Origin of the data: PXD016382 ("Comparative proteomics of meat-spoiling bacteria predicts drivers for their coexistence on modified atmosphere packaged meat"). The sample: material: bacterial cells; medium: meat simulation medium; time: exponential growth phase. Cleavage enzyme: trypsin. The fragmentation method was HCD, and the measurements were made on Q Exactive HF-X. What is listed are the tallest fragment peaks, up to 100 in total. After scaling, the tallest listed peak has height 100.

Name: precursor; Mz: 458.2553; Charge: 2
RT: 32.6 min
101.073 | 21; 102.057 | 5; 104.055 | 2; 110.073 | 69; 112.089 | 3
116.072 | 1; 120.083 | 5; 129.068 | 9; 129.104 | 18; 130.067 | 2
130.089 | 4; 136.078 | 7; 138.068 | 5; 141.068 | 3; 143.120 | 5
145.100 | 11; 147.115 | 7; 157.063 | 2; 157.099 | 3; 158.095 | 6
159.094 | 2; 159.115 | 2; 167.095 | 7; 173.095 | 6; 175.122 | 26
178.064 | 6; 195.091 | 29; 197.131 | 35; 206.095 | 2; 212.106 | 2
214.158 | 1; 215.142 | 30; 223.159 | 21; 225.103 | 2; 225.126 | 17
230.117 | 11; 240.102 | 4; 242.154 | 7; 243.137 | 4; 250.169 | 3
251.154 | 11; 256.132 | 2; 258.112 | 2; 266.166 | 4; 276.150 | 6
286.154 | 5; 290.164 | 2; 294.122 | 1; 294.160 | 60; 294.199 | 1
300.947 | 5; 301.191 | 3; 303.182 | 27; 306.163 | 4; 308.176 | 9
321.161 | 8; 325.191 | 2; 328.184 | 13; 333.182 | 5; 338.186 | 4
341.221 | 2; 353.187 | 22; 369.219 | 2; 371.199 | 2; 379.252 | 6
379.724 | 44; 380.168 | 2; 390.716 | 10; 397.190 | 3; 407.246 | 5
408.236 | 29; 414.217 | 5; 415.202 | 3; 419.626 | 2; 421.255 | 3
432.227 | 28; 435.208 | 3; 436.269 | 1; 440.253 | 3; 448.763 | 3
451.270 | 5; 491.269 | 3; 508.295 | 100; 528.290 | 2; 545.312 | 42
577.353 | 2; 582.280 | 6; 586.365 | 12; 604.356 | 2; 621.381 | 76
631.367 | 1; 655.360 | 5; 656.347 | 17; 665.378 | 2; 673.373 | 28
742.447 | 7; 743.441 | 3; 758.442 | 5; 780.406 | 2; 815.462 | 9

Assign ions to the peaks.
545.312 y4 | 215.142 a2 | 673.373 y5 | 432.227 y3 | 303.182 y2 | 175.122 y1 | 353.187 b3-H2O | 101.073 immonium Q | 656.347 y5-NH3 | 225.126 b2-H2O | 328.184 y5-H2O++ | 158.095 y1-NH3 | 102.057 a1 | 286.154 y2-NH3 | 655.360 y5-H2O | 414.217 y3-H2O | 243.137 b2 | 112.089 immonium R-NH3 | 415.202 y3-NH3 | 371.199 b3 | 528.290 y4-NH3

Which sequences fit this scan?
EIQLEQR (98%)
Looks chimeric with: VGHIGLYR (2+), giving 157.099 b2 | 294.160 b3 | 338.186 y2 | 407.246 b4 | 451.270 y3 | 508.295 y4 | 577.353 b6 | 621.381 y5 | 758.442 y6 | 815.462 y7